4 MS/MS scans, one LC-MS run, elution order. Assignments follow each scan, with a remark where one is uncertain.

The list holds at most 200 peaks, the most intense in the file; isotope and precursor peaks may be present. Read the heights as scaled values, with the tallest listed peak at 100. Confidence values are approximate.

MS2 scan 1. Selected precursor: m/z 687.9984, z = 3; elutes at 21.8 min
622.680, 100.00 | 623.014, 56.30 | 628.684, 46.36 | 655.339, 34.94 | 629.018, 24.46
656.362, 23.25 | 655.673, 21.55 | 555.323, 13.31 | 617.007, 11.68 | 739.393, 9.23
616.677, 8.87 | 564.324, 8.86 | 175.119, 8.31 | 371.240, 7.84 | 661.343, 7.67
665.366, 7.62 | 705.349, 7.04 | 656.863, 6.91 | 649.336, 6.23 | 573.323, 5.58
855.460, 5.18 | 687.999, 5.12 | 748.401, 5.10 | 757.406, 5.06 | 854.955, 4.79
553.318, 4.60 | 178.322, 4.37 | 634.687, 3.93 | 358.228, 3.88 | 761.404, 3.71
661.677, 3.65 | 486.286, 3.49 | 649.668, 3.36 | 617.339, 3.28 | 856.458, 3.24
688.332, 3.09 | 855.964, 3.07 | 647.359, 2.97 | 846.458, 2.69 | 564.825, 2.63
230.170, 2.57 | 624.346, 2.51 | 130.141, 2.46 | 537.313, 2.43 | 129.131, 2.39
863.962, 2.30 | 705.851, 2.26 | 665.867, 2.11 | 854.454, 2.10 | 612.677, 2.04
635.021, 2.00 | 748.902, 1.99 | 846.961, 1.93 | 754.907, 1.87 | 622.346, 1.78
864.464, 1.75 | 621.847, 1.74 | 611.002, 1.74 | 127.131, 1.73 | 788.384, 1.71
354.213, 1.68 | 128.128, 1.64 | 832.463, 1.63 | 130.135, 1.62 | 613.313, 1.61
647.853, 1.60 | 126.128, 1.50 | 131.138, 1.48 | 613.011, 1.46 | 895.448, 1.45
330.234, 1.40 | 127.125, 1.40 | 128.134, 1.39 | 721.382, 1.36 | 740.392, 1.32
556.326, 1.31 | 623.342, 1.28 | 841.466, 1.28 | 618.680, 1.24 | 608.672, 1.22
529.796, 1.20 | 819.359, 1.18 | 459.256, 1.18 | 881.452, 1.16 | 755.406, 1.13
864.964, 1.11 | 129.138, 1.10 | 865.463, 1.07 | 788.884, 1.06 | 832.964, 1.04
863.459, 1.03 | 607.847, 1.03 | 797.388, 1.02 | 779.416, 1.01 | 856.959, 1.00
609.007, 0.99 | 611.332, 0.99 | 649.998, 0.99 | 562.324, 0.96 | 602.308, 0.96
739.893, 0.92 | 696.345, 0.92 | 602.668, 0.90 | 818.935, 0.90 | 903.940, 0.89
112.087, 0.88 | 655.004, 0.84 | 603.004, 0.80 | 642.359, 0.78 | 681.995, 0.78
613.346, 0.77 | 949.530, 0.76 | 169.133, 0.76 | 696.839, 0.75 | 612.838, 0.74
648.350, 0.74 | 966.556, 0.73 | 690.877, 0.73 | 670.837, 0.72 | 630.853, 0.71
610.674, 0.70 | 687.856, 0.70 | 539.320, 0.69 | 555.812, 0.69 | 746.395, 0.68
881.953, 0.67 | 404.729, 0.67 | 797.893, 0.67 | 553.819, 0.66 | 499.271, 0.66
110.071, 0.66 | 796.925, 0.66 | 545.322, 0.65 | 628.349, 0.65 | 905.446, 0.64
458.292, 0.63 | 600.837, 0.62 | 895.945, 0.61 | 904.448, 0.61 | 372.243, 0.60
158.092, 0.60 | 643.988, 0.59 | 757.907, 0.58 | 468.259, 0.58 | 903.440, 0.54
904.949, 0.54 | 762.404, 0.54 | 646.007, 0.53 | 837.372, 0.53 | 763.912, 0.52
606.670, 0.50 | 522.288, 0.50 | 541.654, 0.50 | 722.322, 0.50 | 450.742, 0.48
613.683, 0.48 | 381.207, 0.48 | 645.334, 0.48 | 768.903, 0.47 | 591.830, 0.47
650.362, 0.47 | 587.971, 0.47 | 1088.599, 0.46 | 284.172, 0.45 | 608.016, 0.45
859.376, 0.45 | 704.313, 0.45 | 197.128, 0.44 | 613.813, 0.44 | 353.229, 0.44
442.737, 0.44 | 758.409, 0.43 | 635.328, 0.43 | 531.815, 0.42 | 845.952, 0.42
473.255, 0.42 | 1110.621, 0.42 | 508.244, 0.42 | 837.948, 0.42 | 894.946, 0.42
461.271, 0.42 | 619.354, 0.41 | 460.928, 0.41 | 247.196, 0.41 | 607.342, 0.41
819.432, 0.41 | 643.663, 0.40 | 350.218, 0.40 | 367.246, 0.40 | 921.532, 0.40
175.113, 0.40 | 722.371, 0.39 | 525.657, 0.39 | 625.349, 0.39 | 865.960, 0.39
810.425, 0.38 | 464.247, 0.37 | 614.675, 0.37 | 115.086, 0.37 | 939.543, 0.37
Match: [TMT6plex]-QQSPS[Phospho]PIRHS[Phospho]PSPVR, probability 50%; or [TMT6plex]-QQS[Phospho]PSPIRHS[Phospho]PSPVR, probability 40%; or [TMT6plex]-QQS[Phospho]PSPIRHSPS[Phospho]PVR, probability 5%
Localization is not certain.
Labelled peaks (best match):
imm. H	110.07
imm. R-NH3	112.09
tag reporter	126.13
tag reporter	127.13
tag reporter	127.13
tag reporter	128.13
tag reporter	128.13
tag reporter	129.13
tag reporter	129.14
tag reporter	130.14
tag reporter	130.14
tag reporter	131.14
y1-NH3	158.09
y1	175.12
cleaved tag	230.17
a1	330.23
y3-H2O	353.23
y3-NH3	354.21
b1	358.23
int PIR	367.25
y3	371.24
y3 iso1	372.24
y7-H3PO4++	381.21
a2	458.29
y8-H3PO4++	459.26
b2	486.29
y8++	508.24
y5-H2O	537.31
a3	545.32
b8-H3PO4++	553.32
b8-H3PO4++ iso1	553.82
y5	555.32
y5 iso1	556.33
y10-H3PO4++	564.32
y10-H3PO4++ iso1	564.83
b3	573.32
b8++	602.31
y10++	613.31
y10++ iso1	613.81
b9-H3PO4++	621.85
b9-H3PO4++ iso1	622.35
y6-H3PO4	624.35
y6-H3PO4 iso1	625.35
precursor-H3PO4+++	655.34
precursor-H3PO4+++ iso1	655.67
b9++	670.84
precursor-H2O+++	682.00
precursor+++	688.00
precursor+++ iso1	688.33
y12-H3PO4++	696.35
y6-H2O	704.31
b10-H3PO4++	705.35
b10-H3PO4++ iso1	705.85
y6	722.32
b5-H3PO4	739.39
b5-H3PO4 iso1	740.39
y7-H3PO4	761.40
y7-H3PO4 iso1	762.40
b12-H3PO4++	797.39
b12-H3PO4++ iso1	797.89
b5-H2O	819.36
b5	837.37
y7	859.38
b14-H3PO4++	895.45
b14-H3PO4++ iso1	895.95
b7-H3PO4	949.53

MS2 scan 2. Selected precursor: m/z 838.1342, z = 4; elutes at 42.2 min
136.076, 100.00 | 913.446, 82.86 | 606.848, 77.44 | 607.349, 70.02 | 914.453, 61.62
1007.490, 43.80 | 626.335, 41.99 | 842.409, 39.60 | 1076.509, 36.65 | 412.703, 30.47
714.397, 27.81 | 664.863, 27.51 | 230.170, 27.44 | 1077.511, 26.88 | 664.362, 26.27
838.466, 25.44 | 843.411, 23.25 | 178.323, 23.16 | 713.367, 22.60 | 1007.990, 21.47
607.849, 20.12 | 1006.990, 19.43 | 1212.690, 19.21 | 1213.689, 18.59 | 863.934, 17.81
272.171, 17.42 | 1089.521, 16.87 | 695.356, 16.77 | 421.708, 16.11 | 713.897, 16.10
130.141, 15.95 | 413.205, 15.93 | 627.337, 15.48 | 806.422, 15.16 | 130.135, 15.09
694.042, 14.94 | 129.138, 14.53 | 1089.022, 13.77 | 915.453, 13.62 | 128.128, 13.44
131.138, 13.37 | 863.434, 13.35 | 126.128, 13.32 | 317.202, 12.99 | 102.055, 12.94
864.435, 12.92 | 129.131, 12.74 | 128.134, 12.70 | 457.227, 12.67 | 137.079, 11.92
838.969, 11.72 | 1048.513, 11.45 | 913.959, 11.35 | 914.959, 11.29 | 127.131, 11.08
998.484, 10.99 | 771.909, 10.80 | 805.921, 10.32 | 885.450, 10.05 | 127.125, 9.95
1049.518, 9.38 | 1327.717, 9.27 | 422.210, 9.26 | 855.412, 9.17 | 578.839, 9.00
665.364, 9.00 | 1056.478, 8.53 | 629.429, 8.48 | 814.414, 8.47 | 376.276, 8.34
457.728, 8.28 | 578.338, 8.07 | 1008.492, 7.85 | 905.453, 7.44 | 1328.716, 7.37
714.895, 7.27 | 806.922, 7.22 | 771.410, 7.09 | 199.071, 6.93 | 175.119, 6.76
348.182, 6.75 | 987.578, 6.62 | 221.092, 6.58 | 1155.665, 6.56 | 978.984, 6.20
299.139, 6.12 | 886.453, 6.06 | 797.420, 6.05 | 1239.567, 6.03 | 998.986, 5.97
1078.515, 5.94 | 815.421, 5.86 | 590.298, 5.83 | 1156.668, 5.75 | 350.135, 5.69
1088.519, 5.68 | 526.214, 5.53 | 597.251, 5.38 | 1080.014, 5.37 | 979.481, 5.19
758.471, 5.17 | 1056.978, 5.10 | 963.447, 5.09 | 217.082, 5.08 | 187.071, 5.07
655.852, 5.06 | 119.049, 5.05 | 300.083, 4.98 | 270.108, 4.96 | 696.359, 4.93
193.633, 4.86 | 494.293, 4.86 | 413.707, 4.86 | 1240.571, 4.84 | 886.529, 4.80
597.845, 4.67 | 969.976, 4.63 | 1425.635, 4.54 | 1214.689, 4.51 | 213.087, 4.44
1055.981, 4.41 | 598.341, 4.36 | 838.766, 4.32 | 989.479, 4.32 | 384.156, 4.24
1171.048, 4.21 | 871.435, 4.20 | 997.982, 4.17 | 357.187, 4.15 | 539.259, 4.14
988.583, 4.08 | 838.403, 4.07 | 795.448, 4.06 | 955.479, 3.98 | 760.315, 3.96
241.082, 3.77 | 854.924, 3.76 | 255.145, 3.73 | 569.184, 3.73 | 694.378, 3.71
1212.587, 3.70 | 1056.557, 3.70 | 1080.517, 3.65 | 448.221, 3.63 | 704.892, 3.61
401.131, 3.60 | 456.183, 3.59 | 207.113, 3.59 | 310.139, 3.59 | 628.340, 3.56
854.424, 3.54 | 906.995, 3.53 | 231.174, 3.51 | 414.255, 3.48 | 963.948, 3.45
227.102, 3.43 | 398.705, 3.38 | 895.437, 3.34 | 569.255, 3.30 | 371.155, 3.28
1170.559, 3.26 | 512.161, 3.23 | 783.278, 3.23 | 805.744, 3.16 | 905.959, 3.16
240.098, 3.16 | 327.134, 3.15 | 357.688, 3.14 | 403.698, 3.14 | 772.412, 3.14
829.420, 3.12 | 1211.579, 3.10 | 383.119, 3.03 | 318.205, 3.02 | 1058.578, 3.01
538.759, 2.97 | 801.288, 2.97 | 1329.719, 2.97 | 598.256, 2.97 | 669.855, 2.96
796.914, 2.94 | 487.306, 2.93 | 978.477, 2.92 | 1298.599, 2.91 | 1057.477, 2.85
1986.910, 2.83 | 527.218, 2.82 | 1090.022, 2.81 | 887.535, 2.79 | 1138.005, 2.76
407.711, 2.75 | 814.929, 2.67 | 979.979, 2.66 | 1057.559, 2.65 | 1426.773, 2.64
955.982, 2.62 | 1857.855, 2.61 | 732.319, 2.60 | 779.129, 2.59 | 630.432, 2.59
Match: [TMT6plex]-SPPDSEAYYGETDS[Phospho]DVDGPATQEK[TMT6plex]PR, probability 99%
Error: +0.0 ppm | Explained intensity: 78% | Order not fixed by the main ion series: P3-D4, G10-E11, T12-S14, P19-A20
Labelled peaks:
imm. E	102.06
tag reporter	126.13
tag reporter	127.13
tag reporter	127.13
tag reporter	128.13
tag reporter	128.13
tag reporter	129.13
tag reporter	129.14
tag reporter	130.14
tag reporter	130.14
tag reporter	131.14
imm. Y	136.08
imm. Y iso1	137.08
y1	175.12
int GE	187.07
int SE-H2O	199.07
int PD	213.09
int SE	217.08
int YG	221.09
cleaved tag	230.17
cleaved tag iso1	231.17
y2-NH3	255.15
int DGP	270.11
y2	272.17
int YY-CO	299.14
int PPD	310.14
b1	317.20
b1 iso1	318.21
int YY	327.13
int YGE	350.14
int YYG	384.16
b2	414.26
int EK[TMT6plex]	487.31
y6++	494.29
int PPDSE	526.21
int PPDSE iso1	527.22
y8++	578.34
y8++ iso1	578.84
int PPDSEA	597.25
y9-H2O++	597.85
int PPDSEA iso1	598.26
a4	598.34
y9++	606.85
y9++ iso1	607.35
y9++ iso2	607.85
b4	626.34
b4 iso1	627.34
b4 iso2	628.34
y3	629.43
y3 iso1	630.43
y10-NH3++	655.85
y10++	664.36
y10++ iso1	664.86
y10++ iso2	665.36
b5-H2O	695.36
b5-H2O iso1	696.36
y11-H2O++	704.89
b5	713.37
y11++	713.90
y11++ iso1	714.40
y11++ iso2	714.90
y4	758.47
y12++	771.41
y12++ iso1	771.91
y12++ iso2	772.41
y13-H3PO4++	805.92
y13-H3PO4++ iso1	806.42
y13-H3PO4++ iso2	806.92
a6	814.41
a6 iso1	815.42
b6	842.41
b6 iso1	843.41
y14-H3PO4++	863.43
y14-H3PO4++ iso1	863.93
y14-H3PO4++ iso2	864.44
a7	885.45
a7 iso1	886.45
y5	886.53
y5 iso1	887.54
b7-H2O	895.44
b7	913.45
y15-H3PO4++	913.96
b7 iso1	914.45
b7 iso2	915.45
y16-H3PO4++	978.48
y16-H3PO4++ iso1	978.98
y16-H3PO4++ iso2	979.48
y16-H3PO4++ iso3	979.98
y6	987.58
y6 iso1	988.58
y17-H3PO4++	1006.99
y17-H3PO4++ iso1	1007.49
y17-H3PO4++ iso2	1007.99
y17-H3PO4++ iso3	1008.49
a8	1048.51
a8 iso1	1049.52
y17++	1055.98
y17++ iso1	1056.48
y17++ iso2	1056.98
y17++ iso3	1057.48
b8	1076.51
b8 iso1	1077.51
b8 iso2	1078.52
y18-H3PO4++	1088.52
y18-H3PO4++ iso1	1089.02
y18-H3PO4++ iso2	1089.52
y18-H3PO4++ iso3	1090.02
y8	1155.67
y8 iso1	1156.67
a9	1211.58
a9 iso1	1212.59
y9	1212.69
y9 iso1	1213.69
y9 iso2	1214.69
b9	1239.57
b9 iso1	1240.57
y10	1327.72
y10 iso1	1328.72
y10 iso2	1329.72
b11	1425.64
y11	1426.77

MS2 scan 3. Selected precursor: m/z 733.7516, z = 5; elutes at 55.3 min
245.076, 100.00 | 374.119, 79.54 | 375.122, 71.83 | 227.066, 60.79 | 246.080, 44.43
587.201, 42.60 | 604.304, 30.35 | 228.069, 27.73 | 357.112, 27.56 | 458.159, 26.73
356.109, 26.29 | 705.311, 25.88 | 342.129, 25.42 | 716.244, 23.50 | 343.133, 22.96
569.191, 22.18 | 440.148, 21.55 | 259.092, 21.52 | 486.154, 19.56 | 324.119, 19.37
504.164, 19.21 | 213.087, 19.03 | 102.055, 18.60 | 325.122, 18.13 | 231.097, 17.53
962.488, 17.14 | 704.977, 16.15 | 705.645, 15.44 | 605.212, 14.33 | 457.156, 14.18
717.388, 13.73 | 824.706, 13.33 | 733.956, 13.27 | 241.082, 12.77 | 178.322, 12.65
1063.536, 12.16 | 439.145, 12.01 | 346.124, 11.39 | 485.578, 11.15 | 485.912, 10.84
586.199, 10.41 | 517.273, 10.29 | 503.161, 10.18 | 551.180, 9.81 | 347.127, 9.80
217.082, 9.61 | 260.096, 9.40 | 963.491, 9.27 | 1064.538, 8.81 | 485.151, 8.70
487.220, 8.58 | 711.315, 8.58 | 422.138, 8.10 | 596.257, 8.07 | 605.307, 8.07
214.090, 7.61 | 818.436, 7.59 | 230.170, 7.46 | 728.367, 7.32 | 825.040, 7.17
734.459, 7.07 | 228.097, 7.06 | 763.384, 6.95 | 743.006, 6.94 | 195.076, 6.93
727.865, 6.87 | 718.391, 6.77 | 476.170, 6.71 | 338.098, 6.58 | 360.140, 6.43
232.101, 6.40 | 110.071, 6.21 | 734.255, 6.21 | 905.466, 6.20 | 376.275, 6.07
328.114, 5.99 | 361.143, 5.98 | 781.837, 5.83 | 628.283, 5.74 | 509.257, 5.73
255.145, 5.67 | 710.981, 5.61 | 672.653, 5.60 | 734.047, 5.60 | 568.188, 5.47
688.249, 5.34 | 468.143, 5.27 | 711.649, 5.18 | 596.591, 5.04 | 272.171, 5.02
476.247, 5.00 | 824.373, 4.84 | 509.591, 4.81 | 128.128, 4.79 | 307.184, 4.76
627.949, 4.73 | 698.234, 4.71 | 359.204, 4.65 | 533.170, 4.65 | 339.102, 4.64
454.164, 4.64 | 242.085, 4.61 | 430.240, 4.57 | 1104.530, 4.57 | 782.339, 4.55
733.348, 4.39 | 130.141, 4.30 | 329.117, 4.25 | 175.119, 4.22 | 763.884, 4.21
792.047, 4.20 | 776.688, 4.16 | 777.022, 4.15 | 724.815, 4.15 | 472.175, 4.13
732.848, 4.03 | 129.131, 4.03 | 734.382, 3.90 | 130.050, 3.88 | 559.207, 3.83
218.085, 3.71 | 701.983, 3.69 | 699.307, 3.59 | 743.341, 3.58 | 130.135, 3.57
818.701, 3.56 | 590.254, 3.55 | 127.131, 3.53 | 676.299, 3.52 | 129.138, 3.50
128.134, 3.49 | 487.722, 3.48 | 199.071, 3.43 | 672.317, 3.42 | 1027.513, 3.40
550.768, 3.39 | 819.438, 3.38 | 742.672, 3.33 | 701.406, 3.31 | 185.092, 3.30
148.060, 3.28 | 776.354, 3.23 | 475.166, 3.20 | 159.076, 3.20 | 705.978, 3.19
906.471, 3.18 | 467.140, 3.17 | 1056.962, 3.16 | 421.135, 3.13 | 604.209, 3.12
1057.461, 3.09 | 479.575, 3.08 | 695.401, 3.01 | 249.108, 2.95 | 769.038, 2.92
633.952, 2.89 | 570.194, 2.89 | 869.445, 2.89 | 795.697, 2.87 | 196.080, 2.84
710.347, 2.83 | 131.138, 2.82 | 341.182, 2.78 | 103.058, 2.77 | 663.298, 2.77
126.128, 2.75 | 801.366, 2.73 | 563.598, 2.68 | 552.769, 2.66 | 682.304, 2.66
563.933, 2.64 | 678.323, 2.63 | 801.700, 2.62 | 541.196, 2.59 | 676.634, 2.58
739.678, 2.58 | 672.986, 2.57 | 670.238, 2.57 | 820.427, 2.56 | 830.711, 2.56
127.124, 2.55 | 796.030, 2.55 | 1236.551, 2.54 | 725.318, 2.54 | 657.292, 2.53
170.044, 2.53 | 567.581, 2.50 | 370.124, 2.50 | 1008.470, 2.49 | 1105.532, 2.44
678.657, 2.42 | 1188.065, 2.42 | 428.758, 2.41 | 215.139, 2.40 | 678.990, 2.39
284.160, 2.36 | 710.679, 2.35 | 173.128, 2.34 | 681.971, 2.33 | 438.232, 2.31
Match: [TMT6plex]-ARSS[Phospho]FDSSTAENHSLSGSLTGSLTGSTLSSASPR, probability 50%; or [TMT6plex]-ARS[Phospho]SFDSSTAENHSLSGSLTGSLTGSTLSSASPR, probability 35%
Localization is not certain.
Labelled peaks (best match):
imm. E	102.06
imm. E iso1	103.06
imm. H	110.07
tag reporter	126.13
tag reporter	127.12
tag reporter	127.13
tag reporter	128.13
tag reporter	128.13
tag reporter	129.13
tag reporter	129.14
tag reporter	130.14
tag reporter	130.14
tag reporter	131.14
y1	175.12
cleaved tag	230.17
y2-NH3	255.15
y2	272.17
b4-H3PO4++	307.18
y3	359.20
y4	430.24
b6-H3PO4++	438.23
b6++	487.22
b6++ iso1	487.72
y5	517.27
b14+++	596.26
b14+++ iso1	596.59
y6	604.30
y6 iso1	605.31
b15+++	633.95
b17+++	681.97
b17+++ iso1	682.30
b18+++	710.98
b18+++ iso1	711.32
b18+++ iso2	711.65
y7	717.39
y7 iso1	718.39
b11++	724.82
b11++ iso1	725.32
b12++	781.84
b12++ iso1	782.34
b21+++	801.37
b21+++ iso1	801.70
y8	818.44
y8 iso1	819.44
y9	905.47
y9 iso1	906.47
y10	962.49
y10 iso1	963.49
b18-H2O++	1056.96
b18-H2O++ iso1	1057.46
y11	1063.54
y11 iso1	1064.54
b22-NH3++	1236.55

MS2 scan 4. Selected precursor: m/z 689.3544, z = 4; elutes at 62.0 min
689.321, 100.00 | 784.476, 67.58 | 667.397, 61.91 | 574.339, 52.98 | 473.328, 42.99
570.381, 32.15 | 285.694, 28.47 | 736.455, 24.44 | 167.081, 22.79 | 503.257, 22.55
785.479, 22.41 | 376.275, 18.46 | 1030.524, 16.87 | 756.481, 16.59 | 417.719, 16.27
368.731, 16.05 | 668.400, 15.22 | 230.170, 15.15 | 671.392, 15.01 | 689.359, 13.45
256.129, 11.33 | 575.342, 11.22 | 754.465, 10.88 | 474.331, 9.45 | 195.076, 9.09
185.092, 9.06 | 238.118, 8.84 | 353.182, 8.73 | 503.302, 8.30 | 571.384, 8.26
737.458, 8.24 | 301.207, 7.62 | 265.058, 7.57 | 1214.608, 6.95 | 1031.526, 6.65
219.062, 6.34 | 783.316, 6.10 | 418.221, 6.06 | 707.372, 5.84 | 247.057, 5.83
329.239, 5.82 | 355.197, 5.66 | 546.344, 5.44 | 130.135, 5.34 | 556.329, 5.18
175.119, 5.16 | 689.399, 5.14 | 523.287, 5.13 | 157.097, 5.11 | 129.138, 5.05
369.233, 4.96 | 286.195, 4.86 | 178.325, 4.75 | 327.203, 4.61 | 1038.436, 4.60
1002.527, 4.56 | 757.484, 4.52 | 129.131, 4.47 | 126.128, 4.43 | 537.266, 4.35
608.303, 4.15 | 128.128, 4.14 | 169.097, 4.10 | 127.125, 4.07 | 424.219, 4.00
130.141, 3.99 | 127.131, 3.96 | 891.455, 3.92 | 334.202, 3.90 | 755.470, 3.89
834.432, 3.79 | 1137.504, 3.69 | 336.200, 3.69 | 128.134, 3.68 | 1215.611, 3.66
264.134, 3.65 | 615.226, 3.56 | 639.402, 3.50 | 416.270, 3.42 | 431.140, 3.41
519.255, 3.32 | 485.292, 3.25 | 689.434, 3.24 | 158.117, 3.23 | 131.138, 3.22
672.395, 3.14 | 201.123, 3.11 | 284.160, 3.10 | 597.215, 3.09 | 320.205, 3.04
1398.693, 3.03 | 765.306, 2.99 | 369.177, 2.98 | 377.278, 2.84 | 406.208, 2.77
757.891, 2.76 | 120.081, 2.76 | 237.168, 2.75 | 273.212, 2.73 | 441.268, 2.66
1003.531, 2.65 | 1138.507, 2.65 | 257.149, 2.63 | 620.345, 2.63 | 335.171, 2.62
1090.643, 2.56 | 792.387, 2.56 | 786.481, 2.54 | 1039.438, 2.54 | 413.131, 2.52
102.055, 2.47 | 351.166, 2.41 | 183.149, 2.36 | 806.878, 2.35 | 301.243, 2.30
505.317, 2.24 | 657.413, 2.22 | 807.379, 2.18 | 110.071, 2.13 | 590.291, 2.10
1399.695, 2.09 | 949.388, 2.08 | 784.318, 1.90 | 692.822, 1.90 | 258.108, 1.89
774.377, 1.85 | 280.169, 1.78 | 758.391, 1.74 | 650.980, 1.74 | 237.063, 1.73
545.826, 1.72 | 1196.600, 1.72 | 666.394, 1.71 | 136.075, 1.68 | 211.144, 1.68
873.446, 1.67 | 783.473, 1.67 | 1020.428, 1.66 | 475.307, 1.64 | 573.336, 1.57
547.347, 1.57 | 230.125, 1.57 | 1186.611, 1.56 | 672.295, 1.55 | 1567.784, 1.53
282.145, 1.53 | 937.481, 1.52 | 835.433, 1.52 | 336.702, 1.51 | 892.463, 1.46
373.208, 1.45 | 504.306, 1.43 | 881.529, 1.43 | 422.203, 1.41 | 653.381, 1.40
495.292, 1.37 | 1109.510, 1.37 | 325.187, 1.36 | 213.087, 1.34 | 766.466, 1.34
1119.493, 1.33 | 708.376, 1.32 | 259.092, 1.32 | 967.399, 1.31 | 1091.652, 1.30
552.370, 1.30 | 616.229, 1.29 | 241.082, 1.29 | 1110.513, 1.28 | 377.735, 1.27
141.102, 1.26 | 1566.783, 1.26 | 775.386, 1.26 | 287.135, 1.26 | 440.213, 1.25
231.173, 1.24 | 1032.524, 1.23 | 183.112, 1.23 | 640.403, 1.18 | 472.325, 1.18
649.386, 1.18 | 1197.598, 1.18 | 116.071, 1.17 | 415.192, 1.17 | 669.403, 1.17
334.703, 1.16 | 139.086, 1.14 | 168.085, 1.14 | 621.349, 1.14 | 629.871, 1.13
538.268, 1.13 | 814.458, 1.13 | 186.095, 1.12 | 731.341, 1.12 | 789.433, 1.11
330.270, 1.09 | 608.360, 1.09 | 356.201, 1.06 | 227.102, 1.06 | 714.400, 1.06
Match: [TMT6plex]-VSSAPIPC[Methylthio]PSPSPAPSAVPS[Phospho]PPK[TMT6plex], probability 99%
Error: -2.0 ppm | Explained intensity: 64% | Order not fixed by the main ion series: P9-S10, P11-S12, P13-A14, P15-V18, P19-S20
Labelled peaks:
tag reporter	126.13
tag reporter	127.13
tag reporter	127.13
tag reporter	128.13
tag reporter	128.13
tag reporter	129.13
tag reporter	129.14
tag reporter	130.14
tag reporter	130.14
tag reporter	131.14
int AP-CO	141.10
int PS-CO	157.10
int PS-H2O	167.08
int PS-H2O iso1	168.09
int AP	169.10
int PI-CO	183.15
int PS	185.09
int PS iso1	186.10
int PI	211.14
int PC[Methylthio]-CO	219.06
cleaved tag	230.17
cleaved tag iso1	231.17
int PS[Phospho]-CO	237.06
y2++	237.17
int SAP-H2O	238.12
int PC[Methylthio]	247.06
int SAP	256.13
int PSP-H2O	264.13
int PS[Phospho]	265.06
int PSP	282.15
y3++	285.69
y3++ iso1	286.20
a1	301.24
y4-H3PO4++	320.21
b1	329.24
int PSPA	353.18
int PSAV	355.20
int PSAV iso1	356.20
y5-H3PO4++	368.73
int PSPS	369.18
y5-H3PO4++ iso1	369.23
y1	376.28
y1 iso1	377.28
b2	416.27
y5++	417.72
y5++ iso1	418.22
int PAPSA	424.22
int PC[Methylthio]PS	431.14
y2	473.33
y2 iso1	474.33
a3	475.31
b3-H2O	485.29
b3	503.30
b3 iso1	504.31
int PAPSAV	523.29
int PSPSPA	537.27
int PSPSPA iso1	538.27
y9-H3PO4++	545.83
a4	546.34
a4 iso1	547.35
y3-H2O	552.37
b4-H2O	556.33
y3	570.38
y3 iso1	571.38
b4	574.34
b4 iso1	575.34
int PC[Methylthio]PSPS	615.23
int PC[Methylthio]PSPS iso1	616.23
y11-H3PO4++	629.87
y4-H3PO4	639.40
y4-H3PO4 iso1	640.40
b5-H2O	653.38
b5	671.39
b5 iso1	672.40
precursor++++	689.36
y5-H3PO4	736.46
y5-H3PO4 iso1	737.46
a6	756.48
a6 iso1	757.48
b6-H2O	766.47
b6	784.48
b6 iso1	785.48
b6 iso2	786.48
y5	834.43
y5 iso1	835.43
b7	881.53
a8	1002.53
a8 iso1	1003.53
b8	1030.52
b8 iso1	1031.53
b8 iso2	1032.52
y9-H3PO4	1090.64
y9-H3PO4 iso1	1091.65
a10	1186.61
b10-H2O	1196.60
b10-H2O iso1	1197.60
b10	1214.61
b10 iso1	1215.61
b12	1398.69
b12 iso1	1399.70
b14	1566.78
b14 iso1	1567.78

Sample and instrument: Sample origin: Mus musculus. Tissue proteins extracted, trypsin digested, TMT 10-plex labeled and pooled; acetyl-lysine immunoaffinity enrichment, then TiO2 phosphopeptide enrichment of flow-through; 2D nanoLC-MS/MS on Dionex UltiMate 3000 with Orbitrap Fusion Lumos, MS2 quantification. Sample conditions: strain: C57BL/6J; material: quadriceps muscle; extract: TiO2 phosphopeptide enrichment (acetyl-lysine flow-through); sex: female; mixed groups: young, aged, aged + Corylin, pooled reference. The sample was digested using trypsin. Mass spectrometer: Orbitrap Fusion Lumos.